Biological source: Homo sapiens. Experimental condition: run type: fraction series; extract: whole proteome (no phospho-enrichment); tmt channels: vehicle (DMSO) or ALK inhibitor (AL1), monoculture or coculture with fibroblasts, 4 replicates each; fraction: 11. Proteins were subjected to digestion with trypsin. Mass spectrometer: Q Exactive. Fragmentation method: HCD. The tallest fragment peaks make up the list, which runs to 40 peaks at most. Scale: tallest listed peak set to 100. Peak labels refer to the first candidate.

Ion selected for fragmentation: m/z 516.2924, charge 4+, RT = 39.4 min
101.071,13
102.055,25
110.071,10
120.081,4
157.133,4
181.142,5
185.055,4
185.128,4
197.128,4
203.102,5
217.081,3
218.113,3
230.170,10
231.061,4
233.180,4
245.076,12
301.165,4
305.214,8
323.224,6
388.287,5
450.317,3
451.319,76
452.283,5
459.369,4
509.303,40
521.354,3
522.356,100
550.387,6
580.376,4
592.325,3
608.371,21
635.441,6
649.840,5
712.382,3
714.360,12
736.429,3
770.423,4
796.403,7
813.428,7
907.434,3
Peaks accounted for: {"451.319": "y1 +K[+304.2071]", "522.356": "y2 +A", "635.441": "y3 +I", "592.325": "b5++", "649.840": "b6++ +D", "714.360": "b7++ +E", "157.133": "internal IA-CO", "185.128": "internal IA", "217.081": "internal DT", "231.061": "internal DD", "245.076": "internal DE", "102.055": "E immonium", "305.214": "intact tag"}
Likeliest peptide: [+304.2071]-K[+304.2071]DDTDDEIAK[+304.2071] - secure
PTMs: a TMTpro tag on the N-terminus, a TMTpro tag on K1 and a TMTpro tag on K10
Chemical formula: C70[13C]21H151N15[15N]6O31
Calculated monoisotopic mass: 2061.1412 Da
Error: -0.3 ppm
Intensity explained: 58%
Bond coverage: 5 of 9
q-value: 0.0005
Measured neutral mass: 2061.140 Da